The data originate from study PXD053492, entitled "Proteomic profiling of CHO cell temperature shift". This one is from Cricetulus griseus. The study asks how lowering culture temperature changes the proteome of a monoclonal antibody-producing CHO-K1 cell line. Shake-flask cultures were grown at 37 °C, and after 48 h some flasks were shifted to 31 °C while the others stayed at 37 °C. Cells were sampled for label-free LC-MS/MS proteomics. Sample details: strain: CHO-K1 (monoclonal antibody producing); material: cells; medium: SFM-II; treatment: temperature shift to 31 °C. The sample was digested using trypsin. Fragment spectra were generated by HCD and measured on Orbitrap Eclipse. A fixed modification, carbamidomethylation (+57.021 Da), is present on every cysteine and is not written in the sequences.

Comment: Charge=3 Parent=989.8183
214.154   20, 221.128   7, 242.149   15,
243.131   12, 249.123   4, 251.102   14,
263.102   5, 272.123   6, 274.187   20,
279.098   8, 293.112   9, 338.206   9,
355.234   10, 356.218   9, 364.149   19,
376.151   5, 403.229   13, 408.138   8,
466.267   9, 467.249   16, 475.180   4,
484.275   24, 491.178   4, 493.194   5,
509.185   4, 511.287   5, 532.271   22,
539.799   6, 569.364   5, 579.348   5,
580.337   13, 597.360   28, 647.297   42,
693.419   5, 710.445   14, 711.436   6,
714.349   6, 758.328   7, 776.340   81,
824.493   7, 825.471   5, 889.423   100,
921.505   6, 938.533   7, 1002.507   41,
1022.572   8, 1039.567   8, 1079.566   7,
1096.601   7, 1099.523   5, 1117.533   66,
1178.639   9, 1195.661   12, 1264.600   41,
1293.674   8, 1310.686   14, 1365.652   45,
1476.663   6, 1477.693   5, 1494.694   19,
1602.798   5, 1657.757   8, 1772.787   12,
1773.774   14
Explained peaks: 214.154 (a2), 221.128 (int(TF-CO)), 242.149 (b2), 243.131 (int(LE)), 249.123 (int(TF)), 251.102 (int(DY-CO)), 263.102 (int(FD)), 272.123 (int(GVD)), 274.187 (y2), 279.098 (int(DY)), 293.112 (int(YE)), 338.206 (b3-NH3), 355.234 (b3), 356.218 (int(ILE)), 364.149 (int(TFD)), 403.229 (y3), 408.138 (int(DYE)), 466.267 (b4-H2O), 467.249 (b4-NH3), 484.275 (b4), 493.194 (int(ETFD)), 509.185 (int(DYET)), 532.271 (y4), 569.364 (a5), 579.348 (b5-H2O), 580.337 (b5-NH3), 597.360 (b5), 647.297 (y5), 693.419 (b6-NH3), 710.445 (b6), 758.328 (y6-H2O), 776.340 (y6), 824.493 (b7), 889.423 (y7), 921.505 (b8-NH3), 938.533 (b8), 1002.507 (y8), 1039.567 (b9), 1079.566 (b10-NH3), 1096.601 (b10), 1099.523 (y9-H2O), 1117.533 (y9), 1178.639 (b11-NH3), 1195.661 (b11), 1264.600 (y10), 1293.674 (b12-NH3), 1310.686 (b12), 1365.652 (y11), 1494.694 (y12), 1602.798 (b14), 1657.757 (y13), 1772.787 (y14)
Possible sequences: {"QILEILNNTGVDYETFDILEDEEVR": 0.99}
Chemical formula: C130H203N31O48; Error: -2.2 ppm; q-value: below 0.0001; Protein match: Glutaredoxin-3 (Glrx3, A0A8C2MFP7); Species: Cricetulus griseus; Residues the ladder does not order: Q1-I2, V24-R25